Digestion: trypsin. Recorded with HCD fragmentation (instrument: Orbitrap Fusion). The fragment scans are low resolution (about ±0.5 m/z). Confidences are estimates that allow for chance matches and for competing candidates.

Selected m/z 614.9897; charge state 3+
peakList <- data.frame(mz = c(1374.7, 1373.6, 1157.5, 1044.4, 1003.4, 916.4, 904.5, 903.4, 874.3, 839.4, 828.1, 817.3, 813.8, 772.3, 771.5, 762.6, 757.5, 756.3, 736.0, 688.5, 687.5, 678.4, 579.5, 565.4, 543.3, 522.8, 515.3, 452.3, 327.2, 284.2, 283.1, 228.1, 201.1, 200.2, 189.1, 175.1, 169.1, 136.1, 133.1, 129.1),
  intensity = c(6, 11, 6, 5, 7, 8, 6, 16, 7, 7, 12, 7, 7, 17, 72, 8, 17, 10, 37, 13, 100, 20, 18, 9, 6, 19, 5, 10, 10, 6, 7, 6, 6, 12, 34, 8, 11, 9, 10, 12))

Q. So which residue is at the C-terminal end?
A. Alanine, symbol A.

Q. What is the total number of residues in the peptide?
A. Length: 16 residues.

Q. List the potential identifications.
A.
1. YELHHHVQITDPAIVA - 99%

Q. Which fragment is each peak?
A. 189.1 -> y2 +VA | 543.3 -> b4 | 817.3 -> b6 +HH | 916.4 -> b7 +V | 1044.4 -> b8 +Q | 522.8 -> b8^2+ | 1157.5 -> b9 +I | 579.5 -> b9^2+ | 1373.6 -> b11 +TD | 687.5 -> b11^2+ | 736.0 -> b12^2+ +P | 771.5 -> b13^2+ +A | 828.1 -> b14^2+ +I | 452.3 -> y5-H2O | 678.4 -> b11-H2O^2+ | 762.6 -> b13-H2O^2+ | 515.3 -> a4 | 136.1 -> imm Y | 1374.7 -> b11 13C

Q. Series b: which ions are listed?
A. b4, b6, b7, b8, b9, b11, b12, b13 and b14.

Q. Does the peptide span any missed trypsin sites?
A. No, none.

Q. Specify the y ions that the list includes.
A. y2.